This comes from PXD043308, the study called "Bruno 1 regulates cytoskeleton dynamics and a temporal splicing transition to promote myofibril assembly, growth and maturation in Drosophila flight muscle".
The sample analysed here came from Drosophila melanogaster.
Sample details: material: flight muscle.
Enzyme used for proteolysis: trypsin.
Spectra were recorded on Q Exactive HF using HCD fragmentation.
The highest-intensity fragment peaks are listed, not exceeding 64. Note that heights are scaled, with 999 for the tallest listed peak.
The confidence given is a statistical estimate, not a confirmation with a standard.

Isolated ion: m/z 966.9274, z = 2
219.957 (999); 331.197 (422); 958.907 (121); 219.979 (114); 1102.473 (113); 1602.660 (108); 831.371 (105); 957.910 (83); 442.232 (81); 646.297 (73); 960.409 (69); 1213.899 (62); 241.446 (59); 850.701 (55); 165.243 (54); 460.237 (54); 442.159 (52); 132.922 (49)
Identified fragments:
mz,ion
331.20,y3
460.24,y4
646.30,y6
831.37,y8
960.41,b8
1102.47,b10
1602.66,b15
442.23,y4-H2O
957.91,precursor-H2O++
Peptide candidates: {"KDNSEQEEAANAGEEPSK": "high, 90%"}
Mass error: +3.0 ppm; Bond coverage: 5 of 17; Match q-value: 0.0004; Source protein: Hypoxia up-regulated protein 1 (Grp170, O46067); Organism: Drosophila melanogaster; Precursor neutral mass: 1931.840 Da; Stretches of unproven order: K1-E8, N11-A12, G13-E14, P16-K18